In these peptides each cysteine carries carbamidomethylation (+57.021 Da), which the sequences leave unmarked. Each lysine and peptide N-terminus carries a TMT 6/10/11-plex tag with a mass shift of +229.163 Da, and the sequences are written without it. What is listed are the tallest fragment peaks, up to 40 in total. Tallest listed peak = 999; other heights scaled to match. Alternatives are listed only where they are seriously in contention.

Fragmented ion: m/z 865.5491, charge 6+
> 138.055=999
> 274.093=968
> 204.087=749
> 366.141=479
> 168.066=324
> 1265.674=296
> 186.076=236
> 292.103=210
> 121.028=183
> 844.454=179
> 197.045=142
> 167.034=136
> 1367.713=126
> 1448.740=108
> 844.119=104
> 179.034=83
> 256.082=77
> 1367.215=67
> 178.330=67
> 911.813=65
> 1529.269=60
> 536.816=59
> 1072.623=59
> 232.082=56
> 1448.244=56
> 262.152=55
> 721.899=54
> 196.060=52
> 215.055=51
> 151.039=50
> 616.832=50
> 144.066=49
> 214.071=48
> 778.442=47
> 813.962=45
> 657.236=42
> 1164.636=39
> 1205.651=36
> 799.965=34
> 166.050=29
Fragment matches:
mz,ion
138.055,oxonium HexNAc fragment
274.093,oxonium NeuAc-H2O
204.087,oxonium HexNAc
366.141,oxonium HexHexNAc
168.066,oxonium HexNAc-2H2O
1265.674,Y1^2+
186.076,oxonium HexNAc-H2O
292.103,oxonium NeuAc
844.454,Y1^3+ isotope
1367.713,Y2^2+ isotope
1448.740,Y3^2+ isotope
844.119,Y1^3+
1367.215,Y2^2+
911.813,Y2^3+
1529.269,Y4^2+
536.816,b5^2+
1072.623,b5
1448.244,Y3^2+
262.152,y2
721.899,b8^2+
616.832,b6^2+
144.066,oxonium HexNAc fragment
778.442,b9^2+
813.962,b10^2+
657.236,oxonium HexHexNAcNeuAc
Sequence: KLCPDCPLLAPLN(+2861.00)DSR [90%]
Mods: an N-glycan of composition HexNAc5Hex6NeuAc3 on N13
Molecular formula: C204[13C]8H349N33[15N]2O108S2
Precursor mass error: -0.7 ppm
Matched intensity: 84%
Backbone bonds with an ion: 6 of 15
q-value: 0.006
Species: Bos taurus
Precursor neutral mass: 5187.251 Da

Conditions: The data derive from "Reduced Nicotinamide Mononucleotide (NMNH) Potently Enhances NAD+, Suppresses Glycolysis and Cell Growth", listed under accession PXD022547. Sample source (organism): Homo sapiens. Conditions of this sample: material: cultured cells. Proteins were proteolysed with trypsin. Peptides were fragmented with HCD and the spectra were recorded on Orbitrap Fusion Lumos.